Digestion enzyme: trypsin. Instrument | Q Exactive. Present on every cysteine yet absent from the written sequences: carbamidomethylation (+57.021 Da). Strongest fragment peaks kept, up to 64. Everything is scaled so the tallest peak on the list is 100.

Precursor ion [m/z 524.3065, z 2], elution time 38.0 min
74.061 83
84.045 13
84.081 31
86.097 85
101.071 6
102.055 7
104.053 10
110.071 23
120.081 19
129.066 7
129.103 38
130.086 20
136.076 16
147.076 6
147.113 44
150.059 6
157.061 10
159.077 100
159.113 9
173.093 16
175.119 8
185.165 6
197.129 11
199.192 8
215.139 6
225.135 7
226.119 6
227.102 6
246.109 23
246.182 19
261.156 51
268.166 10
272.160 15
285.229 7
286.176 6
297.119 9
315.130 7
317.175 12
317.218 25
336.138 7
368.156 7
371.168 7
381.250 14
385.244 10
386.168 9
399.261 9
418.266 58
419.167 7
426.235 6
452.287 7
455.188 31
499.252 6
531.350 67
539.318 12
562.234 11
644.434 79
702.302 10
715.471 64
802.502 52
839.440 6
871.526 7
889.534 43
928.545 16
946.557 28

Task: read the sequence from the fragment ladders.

The precursor ion (m/z 524.3065, charge 2+) has a neutral mass of 1046.598 Da.

Reading from the C-terminal end, the y series starts at water plus a proton (19.018):
y1 147.113: +128.095 = K
y2 246.182: +99.069 = V
y3 317.218: +71.036 = A
y4 418.266: +101.048 = T
y5 531.350: +113.084 = L/I
y6 644.434: +113.084 = L/I
y7 715.471: +71.037 = A
y8 802.502: +87.031 = S
y9 889.534: +87.032 = S
y10 946.557: +57.023 = G
From: last y ion; to: whole peptide (MH+); difference: 101.05 = T

From a start of one proton (1.007), the b ions read from the N-terminal end:
b2 159.077: +158.070 = a gap that fits A + S, or G + T (order open)
b3 246.109: +87.032 = S

Match = TGSSALLTAVK, mass (calc.) = 1046.597 Da. These steps cannot tell L from I.

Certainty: very high, 99%
Interpreted peaks: 147.113 = y1; 246.182 = y2; 317.218 = y3; 418.266 = y4; 531.350 = y5; 644.434 = y6; 715.471 = y7; 802.502 = y8; 889.534 = y9; 946.557 = y10; 159.077 = b2; 246.109 = b3; 129.103 = y1-18; 130.086 = y1-17; 871.526 = y9-18; 928.545 = y10-18; 315.130 = b4-18; 386.168 = b5-18; 499.252 = b6-18; 74.061 = a1; 173.093 = int TA; 197.129 = int LT-18; 215.139 = int LT; 268.166 = int LTA-18; 272.160 = int SAL; 286.176 = int LTA; 385.244 = int SALL; 399.261 = int ALLT; 84.081 = K-17 immonium; 86.097 = L/I immonium